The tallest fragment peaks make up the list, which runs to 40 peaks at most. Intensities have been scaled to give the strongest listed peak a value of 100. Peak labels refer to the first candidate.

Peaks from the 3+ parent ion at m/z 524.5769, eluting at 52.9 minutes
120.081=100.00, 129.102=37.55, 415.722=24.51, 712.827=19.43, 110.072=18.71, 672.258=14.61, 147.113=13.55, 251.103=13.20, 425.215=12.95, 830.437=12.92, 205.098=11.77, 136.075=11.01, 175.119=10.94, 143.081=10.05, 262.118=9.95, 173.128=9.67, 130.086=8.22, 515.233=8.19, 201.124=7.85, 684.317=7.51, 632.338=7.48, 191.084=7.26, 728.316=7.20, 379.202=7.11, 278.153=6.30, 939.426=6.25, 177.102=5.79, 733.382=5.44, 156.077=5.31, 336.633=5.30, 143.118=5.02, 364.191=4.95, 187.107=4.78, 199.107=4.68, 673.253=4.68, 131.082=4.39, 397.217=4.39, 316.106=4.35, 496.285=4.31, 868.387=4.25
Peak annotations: y1 +K at 147.113, y2 +M at 278.153, y3 +T at 379.202, y7 at 868.387, y8 +A at 939.426, y12++ at 684.317, y13++ +G at 712.827, b2 +FG at 205.098, y1-H2O at 129.102, y1-NH3 at 130.086, a2 at 177.102, immonium F at 120.081
Best match: FGANDKADC(cam)TITMK
Confidence: 99%
Molecular formula: C65H106N18O23S2
Calculated monoisotopic mass: 1570.7120 Da
Error: -2.0 ppm
Cleavages seen: 7 of 13
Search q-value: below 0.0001
From protein: Sterol carrier protein 2 (NEMVEDRAFT_v1g207642, A7S6P2)
Protein's organism: Nematostella vectensis
Precursor neutral mass: 1570.709 Da

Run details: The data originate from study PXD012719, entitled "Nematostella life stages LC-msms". This sample is of Nematostella vectensis origin. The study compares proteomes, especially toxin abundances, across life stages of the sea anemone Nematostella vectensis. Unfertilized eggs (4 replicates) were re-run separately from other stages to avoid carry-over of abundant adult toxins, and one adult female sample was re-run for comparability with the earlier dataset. The protein sample was treated with trypsin for digestion. Instrument: Q Exactive; fragmentation: HCD.